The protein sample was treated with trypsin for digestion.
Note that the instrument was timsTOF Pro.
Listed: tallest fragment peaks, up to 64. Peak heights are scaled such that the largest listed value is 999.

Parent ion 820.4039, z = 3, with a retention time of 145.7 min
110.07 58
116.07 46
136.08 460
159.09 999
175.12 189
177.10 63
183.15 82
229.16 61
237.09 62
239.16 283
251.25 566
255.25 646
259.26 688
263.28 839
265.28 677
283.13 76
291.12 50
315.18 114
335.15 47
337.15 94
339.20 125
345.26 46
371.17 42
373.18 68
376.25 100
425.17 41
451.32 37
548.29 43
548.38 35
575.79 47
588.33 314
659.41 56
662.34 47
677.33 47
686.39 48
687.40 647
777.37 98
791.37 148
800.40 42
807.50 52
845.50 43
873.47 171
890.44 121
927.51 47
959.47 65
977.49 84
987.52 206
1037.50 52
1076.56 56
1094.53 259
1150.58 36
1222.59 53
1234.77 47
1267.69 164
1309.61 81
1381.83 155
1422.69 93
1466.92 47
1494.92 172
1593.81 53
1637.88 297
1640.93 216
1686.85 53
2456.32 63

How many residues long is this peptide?
The peptide has 18 residues.

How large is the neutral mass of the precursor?
2458.190 Da, found by subtracting 1.00728 from the m/z and multiplying the difference by 3.

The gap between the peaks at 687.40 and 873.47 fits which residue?
It works out to 186.07, which fits tryptophan (W) (residue mass 186.08).

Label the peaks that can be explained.
175.12: y1 +R | 548.29: y4 +EMI | 677.33: y5 +E | 791.37: y6 +N | 890.44: y7 +V | 1037.50: y8 +F | 1094.53: y9 +G | 1222.59: y10 +Q | 1309.61: y11 +S | 376.25: b1 +(tmtpro)-A | 588.33: b3 +PD | 687.40: b4 +V | 873.47: b5 +W | 987.52: b6 +N | 1150.58: b7 +Y | 1422.69: b10 +SQG | 659.41: a4 | 136.08: immonium Y | 159.09: immonium W

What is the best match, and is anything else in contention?
(tmtpro)-APDVWNYSQGFVNEEMIR
Assignment confidence: 0.99
Also possible: none